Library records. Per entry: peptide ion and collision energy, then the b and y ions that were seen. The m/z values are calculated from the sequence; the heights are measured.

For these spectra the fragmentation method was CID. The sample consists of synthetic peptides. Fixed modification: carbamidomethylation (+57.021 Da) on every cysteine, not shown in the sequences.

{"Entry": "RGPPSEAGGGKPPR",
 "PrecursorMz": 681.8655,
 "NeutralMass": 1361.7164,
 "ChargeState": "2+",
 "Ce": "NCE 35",
 "mz_values": [214.130, 272.172, 369.224, 370.214, 405.199, 408.235, 478.251, 495.267, 497.319, 497.757, 526.778, 546.283, 554.341, 575.304, 594.810, 603.815, 611.362, 624.310, 668.384, 695.347, 739.421, 752.369, 809.390, 866.411, 868.464, 955.496, 994.506, 1052.548, 1091.559, 1149.601, 1188.612, 1206.623],
 "intensity_values": [2, 4, 28, 5, 1, 1, 1, 4, 5, 2, 3, 15, 2, 23, 4, 15, 4, 41, 8, 2, 49, 3, 4, 11, 4, 5, 100, 10, 2, 38, 8, 48],
 "ion": ["b2", "y2", "y3", "y8^2", "b9^2", "b4", "y10^2", "b5", "y4", "b11^2", "y11^2", "b12^2", "y5", "y12^2", "b13^2", "y13^2", "y6", "b6", "y7", "b7", "y8", "b8", "b9", "b10", "y9", "y10", "b11", "y11", "b12", "y12", "b13", "y13"]}

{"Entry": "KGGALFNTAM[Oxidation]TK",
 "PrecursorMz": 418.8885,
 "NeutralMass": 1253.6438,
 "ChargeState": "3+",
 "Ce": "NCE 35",
 "mz_values": [122.076, 124.584, 147.113, 186.124, 198.102, 214.137, 233.620, 243.145, 248.160, 284.144, 287.671, 314.182, 341.165, 344.692, 395.196, 395.216, 427.266, 430.735, 466.233, 471.242, 504.253, 506.760, 535.271, 554.776, 563.782, 567.281, 574.335, 681.324, 688.378, 789.425, 828.392],
 "intensity_values": [1, 1, 6, 2, 1, 2, 5, 2, 6, 13, 26, 6, 29, 25, 73, 73, 100, 10, 78, 2, 18, 9, 8, 63, 7, 26, 58, 15, 29, 1, 1],
 "ion": ["b3^2", "y2^2", "y1", "b2", "y3^2", "b5^2", "y4^2", "b3", "y2", "y5^2", "b6^2", "b4", "y6^2", "b7^2", "y3", "b8^2", "b5", "b9^2", "y4", "y8^2", "b10^2", "y9^2", "y10^2", "b11^2", "y11^2", "y5", "b6", "y6", "b7", "b8", "y7"]}

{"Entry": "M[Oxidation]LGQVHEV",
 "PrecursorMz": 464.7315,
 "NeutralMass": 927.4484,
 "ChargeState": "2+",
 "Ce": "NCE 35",
 "mz_values": [242.132, 247.129, 261.127, 306.161, 318.148, 341.671, 384.188, 391.214, 406.192, 446.207, 483.256, 545.275, 611.315, 668.336, 682.334, 781.420, 811.377],
 "intensity_values": [1, 2, 27, 1, 6, 3, 26, 3, 29, 21, 17, 8, 9, 100, 10, 5, 2],
 "ion": ["y4^2", "y2", "b2", "y5^2", "b3", "b6^2", "y3", "y7^2", "b7^2", "b4", "y4", "b5", "y5", "y6", "b6", "y7", "b7"]}